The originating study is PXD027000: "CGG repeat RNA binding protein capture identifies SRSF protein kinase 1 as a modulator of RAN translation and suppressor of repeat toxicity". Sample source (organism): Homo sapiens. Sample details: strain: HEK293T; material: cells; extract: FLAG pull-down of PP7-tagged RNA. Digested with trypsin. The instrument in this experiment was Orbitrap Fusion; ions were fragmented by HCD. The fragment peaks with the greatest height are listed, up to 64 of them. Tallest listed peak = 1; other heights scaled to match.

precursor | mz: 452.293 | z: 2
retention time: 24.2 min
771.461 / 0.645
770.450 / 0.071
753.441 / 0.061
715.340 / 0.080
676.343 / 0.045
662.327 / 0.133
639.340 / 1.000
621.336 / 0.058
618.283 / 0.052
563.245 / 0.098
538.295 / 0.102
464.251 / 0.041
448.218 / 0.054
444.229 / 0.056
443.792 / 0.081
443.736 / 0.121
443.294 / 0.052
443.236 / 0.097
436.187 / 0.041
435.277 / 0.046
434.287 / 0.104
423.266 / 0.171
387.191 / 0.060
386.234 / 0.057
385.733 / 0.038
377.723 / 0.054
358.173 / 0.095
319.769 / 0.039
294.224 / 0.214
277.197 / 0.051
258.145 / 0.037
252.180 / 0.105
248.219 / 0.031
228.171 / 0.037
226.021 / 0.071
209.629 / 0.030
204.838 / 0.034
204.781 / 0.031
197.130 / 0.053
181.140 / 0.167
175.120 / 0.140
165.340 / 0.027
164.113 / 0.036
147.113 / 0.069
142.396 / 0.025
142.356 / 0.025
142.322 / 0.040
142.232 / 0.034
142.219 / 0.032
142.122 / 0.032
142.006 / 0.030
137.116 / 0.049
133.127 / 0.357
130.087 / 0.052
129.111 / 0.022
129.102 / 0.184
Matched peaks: 181.140 is y1, 294.224 is y2, 423.266 is y3, 538.295 is y4, 639.340 is y5, 771.461 is y6, 386.234 is y6^2, 164.113 is y1-NH3, 277.197 is y2-NH3, 621.336 is y5-H2O, 377.723 is y6-NH3^2, 248.219 is b2-NH3, 443.294 is parent-H2O^2
Putative peptide: K[Label:2H(4)]K[Label:2H(4)]TDELR[Label:13C(6)]
How sure: confident
Modifications: a SILAC label on K1, a SILAC label on K2 and a heavy SILAC label on R7
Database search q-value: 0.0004
Protein's organism: Homo sapiens
Observed mass: 902.571 Da
Order not fixed by the main ion series: none